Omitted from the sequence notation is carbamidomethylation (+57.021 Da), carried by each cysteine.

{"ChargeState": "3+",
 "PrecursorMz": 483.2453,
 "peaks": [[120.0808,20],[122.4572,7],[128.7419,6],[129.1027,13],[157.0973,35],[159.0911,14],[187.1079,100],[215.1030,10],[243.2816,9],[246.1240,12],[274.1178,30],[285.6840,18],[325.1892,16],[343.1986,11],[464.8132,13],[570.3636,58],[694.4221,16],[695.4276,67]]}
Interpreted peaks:
ion	m/z
y5	570.36
y5 2+	285.68
b2 +DV	215.10
y1-H2O	129.10
y3-NH3	343.20
a2	187.11
internal-SW-CO	246.12
internal-SW	274.12
internal-NPL	325.19
F immonium	120.08
W immonium	159.09
Putative IDs:
  DVSWEFNPLNVK, 60%
Measured neutral mass: 1446.714 Da

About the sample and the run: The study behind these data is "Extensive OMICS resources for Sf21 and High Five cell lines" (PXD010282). Organisms in this study: Spodoptera frugiperda and Trichoplusia ni. Sample details: strain: High Five; material: cells; extract: tryptic peptides, high pH reversed-phase prefractionated; method: MaxQuant Andromeda peak list, HCD FTMS. Proteins were subjected to digestion with trypsin. Fragments with a clear isotope pattern were recalculated as singly charged ions.